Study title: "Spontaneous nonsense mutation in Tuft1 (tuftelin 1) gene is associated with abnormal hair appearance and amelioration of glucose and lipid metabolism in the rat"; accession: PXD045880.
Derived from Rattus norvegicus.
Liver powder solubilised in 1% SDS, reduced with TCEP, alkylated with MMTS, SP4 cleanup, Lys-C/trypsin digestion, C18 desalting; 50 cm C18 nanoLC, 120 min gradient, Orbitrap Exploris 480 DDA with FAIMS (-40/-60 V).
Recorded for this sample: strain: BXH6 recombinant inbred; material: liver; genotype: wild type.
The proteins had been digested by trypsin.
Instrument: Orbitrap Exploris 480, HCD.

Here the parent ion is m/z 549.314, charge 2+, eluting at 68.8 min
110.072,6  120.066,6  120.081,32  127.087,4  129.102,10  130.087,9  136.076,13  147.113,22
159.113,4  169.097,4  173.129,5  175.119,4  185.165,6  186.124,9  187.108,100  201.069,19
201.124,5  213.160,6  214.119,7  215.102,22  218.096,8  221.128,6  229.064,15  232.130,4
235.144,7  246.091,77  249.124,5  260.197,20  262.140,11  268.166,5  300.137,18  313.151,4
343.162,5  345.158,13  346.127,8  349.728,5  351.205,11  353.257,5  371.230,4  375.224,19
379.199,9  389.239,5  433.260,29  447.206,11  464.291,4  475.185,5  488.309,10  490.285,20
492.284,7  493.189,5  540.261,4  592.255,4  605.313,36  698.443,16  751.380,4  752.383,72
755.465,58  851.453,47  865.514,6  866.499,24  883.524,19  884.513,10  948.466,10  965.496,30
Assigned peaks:
y1: 147.113
y2: 262.140
y3: 375.224
y4: 488.309
y6: 698.443
y6²⁺: 349.728
y7: 755.465
y8: 883.524
b2: 215.102
b3: 343.162
y1-H2O: 129.102
y1-NH3: 130.087
y8-H2O: 865.514
y8-NH3: 866.499
y8-H2O²⁺: 433.260
a2: 187.108
int(GPL): 268.166
First choice: DVQGPLILDK, very strong
Theoretical neutral mass: 1096.6128 Da
Share of listed intensity explained: 37%
Backbone bonds with an ion: 7 of 9
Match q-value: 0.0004
Source protein: Complex I intermediate-associated protein 30, mitochondrial (Ndufaf1, A6HPG9)
Organism: Rattus norvegicus
Observed mass: 1096.613 Da
Probable second peptide in the scan: MNVFDTELK, charge 2, m/z 548.77; its peaks: b2 246.091, y2 260.197, b3 345.158, y3 389.239, y4 490.285, y5 605.313, y6 752.383, y7 851.453, y8 965.496